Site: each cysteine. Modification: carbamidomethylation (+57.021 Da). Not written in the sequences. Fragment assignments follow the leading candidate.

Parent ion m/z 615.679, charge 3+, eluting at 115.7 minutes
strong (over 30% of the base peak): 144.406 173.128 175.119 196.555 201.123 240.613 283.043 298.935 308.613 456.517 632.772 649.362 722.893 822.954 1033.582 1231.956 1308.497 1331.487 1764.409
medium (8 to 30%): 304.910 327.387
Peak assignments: 173.128 [a2] | 175.119 [y1] | 201.123 [b2] | 649.362 [y11^2] | 722.893 [y12^2] | 822.954 [y14^2]
Suggested sequence: LSSLFPSLLAEENLRR - fairly confident
Bond coverage: 4 of 15
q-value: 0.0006
Source protein: Multiple inositol polyphosphate phosphatase 1 (MINPP1, A0A671XJ46)
Residues the ladder does not order: L1-S2, S3-L4, P6-R15

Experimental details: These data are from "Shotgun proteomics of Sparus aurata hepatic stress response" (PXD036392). Species sampled: Sparus aurata. Experimental condition: material: liver; trial: net handling; time: 45 days. Cleaved with trypsin. Which instrument? Q Exactive.